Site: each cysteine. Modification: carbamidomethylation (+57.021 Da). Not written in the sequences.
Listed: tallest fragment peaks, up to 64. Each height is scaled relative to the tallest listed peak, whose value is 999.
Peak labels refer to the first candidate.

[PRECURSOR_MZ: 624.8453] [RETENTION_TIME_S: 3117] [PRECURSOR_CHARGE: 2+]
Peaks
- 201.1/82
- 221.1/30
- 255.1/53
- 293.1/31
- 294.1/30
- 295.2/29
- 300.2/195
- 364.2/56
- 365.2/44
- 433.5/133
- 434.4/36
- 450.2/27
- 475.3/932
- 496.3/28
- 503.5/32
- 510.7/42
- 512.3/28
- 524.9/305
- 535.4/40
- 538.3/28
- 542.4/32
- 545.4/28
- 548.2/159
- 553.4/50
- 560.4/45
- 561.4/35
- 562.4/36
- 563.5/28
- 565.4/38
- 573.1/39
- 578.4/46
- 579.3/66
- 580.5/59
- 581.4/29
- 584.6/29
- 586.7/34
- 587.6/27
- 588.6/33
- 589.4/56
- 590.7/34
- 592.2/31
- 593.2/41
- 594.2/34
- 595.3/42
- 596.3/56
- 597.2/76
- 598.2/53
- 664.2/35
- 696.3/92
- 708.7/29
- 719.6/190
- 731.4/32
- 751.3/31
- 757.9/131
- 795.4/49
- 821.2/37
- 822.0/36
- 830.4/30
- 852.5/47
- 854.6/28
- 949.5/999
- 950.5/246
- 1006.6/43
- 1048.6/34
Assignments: y4 (496.3), y6 +SI (696.3), y7 +V (795.4), y8 +G (852.5), y9 +P (949.5), y9++ (475.3), y10 +V (1048.6), y10++ (524.9), b2 +SL (201.1), b3 +V (300.2), b6 +PGV (553.4), b6-H2O (535.4), y9 iso1 (950.5)
Call: SLVPGVSIYGEK
Confidence: 0.99
Alternative assignments: none
Mods: none | Formula: C57H93N13O18 | Error: -0.1 ppm | Cleavages seen: 6 of 11 | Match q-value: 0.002 | Protein: Fibrillarin (TCDM_00499, V5BS95) | Position in protein: 73-84 | Taxon: Trypanosoma cruzi | Neutral mass: 1247.676 Da

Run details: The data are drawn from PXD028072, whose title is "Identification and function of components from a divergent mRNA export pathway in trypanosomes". Biological source: Trypanosoma cruzi Dm28c. Sample details: strain: Dm28c; treatment: pull-down bait TcSub2. Proteolytic enzyme: trypsin. The data come from LTQ Orbitrap XL ETD. Fragments were measured at unit resolution, so match them within 0.5 m/z.